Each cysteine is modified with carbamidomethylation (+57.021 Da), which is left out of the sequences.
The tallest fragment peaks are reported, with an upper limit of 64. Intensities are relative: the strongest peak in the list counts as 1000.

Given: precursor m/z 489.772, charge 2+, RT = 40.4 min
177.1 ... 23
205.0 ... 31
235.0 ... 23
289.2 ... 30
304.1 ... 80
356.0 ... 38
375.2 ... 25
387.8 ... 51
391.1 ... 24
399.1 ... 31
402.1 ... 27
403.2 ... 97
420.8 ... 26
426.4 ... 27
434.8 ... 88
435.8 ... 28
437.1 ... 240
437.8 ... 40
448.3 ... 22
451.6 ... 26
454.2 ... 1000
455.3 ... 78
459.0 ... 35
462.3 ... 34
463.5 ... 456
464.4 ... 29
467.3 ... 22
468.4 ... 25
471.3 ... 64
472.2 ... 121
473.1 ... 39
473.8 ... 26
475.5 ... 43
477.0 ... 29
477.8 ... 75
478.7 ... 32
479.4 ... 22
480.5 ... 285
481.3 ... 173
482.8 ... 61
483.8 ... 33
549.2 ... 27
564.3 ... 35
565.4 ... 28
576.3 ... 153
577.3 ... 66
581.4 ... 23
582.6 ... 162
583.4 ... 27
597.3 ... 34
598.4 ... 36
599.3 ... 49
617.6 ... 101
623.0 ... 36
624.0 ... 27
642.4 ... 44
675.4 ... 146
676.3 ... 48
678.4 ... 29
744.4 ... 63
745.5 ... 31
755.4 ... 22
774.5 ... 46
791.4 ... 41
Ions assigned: a2 177.1; b2 205.0; y2 289.2; b3 304.1; b4 403.2; y4-H2O 471.3; b5-H2O or y4-NH3 472.2; y5 576.3; y6 675.4; y6 M+1 676.3; y7 774.5
Top candidate: GFVVSSLNR - 95%
Modifications: none
Calculated mass: 977.5294 Da
Matched intensity: 17%
Backbone bonds with an ion: 4 of 8
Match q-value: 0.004
Neutral mass: 977.529 Da
Order not fixed by the main ion series: G1-F2, S5-L7, N8-R9

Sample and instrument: Protein digestion was performed with trypsin. Fragmentation mode: CID. Fragment tolerance: 0.5 m/z.